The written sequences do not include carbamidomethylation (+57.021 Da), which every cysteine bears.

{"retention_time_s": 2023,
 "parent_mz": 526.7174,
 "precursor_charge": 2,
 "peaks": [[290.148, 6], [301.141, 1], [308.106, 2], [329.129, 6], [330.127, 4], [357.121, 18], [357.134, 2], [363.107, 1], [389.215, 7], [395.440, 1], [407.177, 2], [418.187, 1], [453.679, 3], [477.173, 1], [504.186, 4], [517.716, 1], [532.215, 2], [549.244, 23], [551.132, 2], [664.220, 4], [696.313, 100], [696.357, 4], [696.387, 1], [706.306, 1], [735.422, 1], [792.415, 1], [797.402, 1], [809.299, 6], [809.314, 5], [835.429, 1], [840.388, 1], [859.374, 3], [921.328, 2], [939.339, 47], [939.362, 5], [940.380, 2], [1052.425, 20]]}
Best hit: LY(ph)FCVDR
Assignment confidence: near certain
Formula: C44H66N11O15PS; Mass error: +0.4 ppm; Intensity explained: 84%; Bonds covered: 5 of 6; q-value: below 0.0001; Protein: Insulin receptor substrate 4 (IRS4, O14654); Protein positions: 655-661; Organism: Homo sapiens; Precursor neutral mass: 1051.420 Da
Matched peaks: 696.313 [y5], 939.339 [y6], 549.244 [y4], 1052.425 [parent], 357.121 [b2], 389.215 [y3], 329.129 [a2], 290.148 [y2], 664.220 [b4], 504.186 [b3], 532.215 [y4-17], 308.106 [int FC], 921.328 [y6-18], 551.132 [int Y(ph)FC], 407.177 [int FCV], 517.716 [parent-18^2]

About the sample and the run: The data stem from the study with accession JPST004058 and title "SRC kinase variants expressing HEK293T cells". Sample source (organism): Homo sapiens. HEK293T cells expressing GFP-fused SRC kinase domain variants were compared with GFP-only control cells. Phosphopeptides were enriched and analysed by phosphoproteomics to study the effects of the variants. Sample conditions: strain: HEK293T; material: cell lysate; extract: TiO2 phosphopeptide enrichment. Enzyme: trypsin.